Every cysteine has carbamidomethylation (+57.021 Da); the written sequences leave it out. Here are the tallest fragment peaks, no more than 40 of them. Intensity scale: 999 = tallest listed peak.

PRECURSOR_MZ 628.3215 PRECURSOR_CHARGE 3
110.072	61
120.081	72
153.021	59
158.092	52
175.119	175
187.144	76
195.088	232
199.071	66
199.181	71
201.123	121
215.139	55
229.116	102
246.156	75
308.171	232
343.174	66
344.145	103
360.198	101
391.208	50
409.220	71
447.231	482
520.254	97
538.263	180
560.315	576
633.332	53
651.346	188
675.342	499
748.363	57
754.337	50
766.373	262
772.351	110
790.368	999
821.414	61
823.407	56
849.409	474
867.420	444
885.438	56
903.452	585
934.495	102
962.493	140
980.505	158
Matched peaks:
110.072 → imm. H
158.092 → y1-17
175.119 → y1
187.144 → LT-28 internal
195.088 → b2
201.123 → LS internal
215.139 → LT internal
246.156 → y2
308.171 → b3
343.174 → y3-17
344.145 → LDD internal
360.198 → y3
391.208 → b4-18
409.220 → b4
447.231 → y4
520.254 → b5-18
538.263 → b5
560.315 → y5
633.332 → b6-18
651.346 → b6
675.342 → y6
748.363 → b7-18
766.373 → b7
772.351 → y7-18
790.368 → y7
849.409 → b8-18
867.420 → b8
885.438 → y8-18
903.452 → y8
962.493 → b9-18
980.505 → b9
Peptide call: GHLTELDTLLDDLSNAR
ID confidence: 99%
Modifications: none; Precursor error: -0.3 ppm; Matched intensity: 91%; Cleavages seen: 15 of 16; Residues whose order the peaks leave open: G1-H2

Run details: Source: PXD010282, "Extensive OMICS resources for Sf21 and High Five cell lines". Organisms in this study: Spodoptera frugiperda and Trichoplusia ni. Sample details: strain: Sf21; material: cells; extract: tryptic peptides, high pH reversed-phase prefractionated; method: MaxQuant Andromeda peak list, HCD FTMS. The peptides result from digestion with trypsin. Where isotope peaks gave a fragment's charge, it was converted to its singly charged m/z.